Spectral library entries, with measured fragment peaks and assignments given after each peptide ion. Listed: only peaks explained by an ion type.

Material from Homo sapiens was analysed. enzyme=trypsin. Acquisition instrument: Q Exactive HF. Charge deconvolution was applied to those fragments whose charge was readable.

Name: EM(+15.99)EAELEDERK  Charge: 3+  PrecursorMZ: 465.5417
```text
- 147.113 69% y1
- 207.627 30% y3-H2O^2+
- 259.076 80% b2-H2O
- 303.215 23% y2
- 395.209 41% y6^2+
- 432.256 100% y3
- 450.724 38% y7-H2O^2+
- 547.285 68% y4
- 550.764 36% y9-H2O^2+
- 658.319 31% y5-H2O
- 676.330 78% y5
- 789.410 45% y6
```
Certainty: confident

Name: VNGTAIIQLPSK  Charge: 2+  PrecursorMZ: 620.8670
```text
- 147.112 41% y1
- 214.119 37% b2
- 271.142 16% b3
- 331.199 100% y3
- 355.237 20% internal-IIQ
- 444.282 30% y4
- 572.335 21% y5
- 685.422 45% y6
- 798.509 27% y7
- 869.534 35% y8
- 1027.594 20% y10
```
Certainty: confident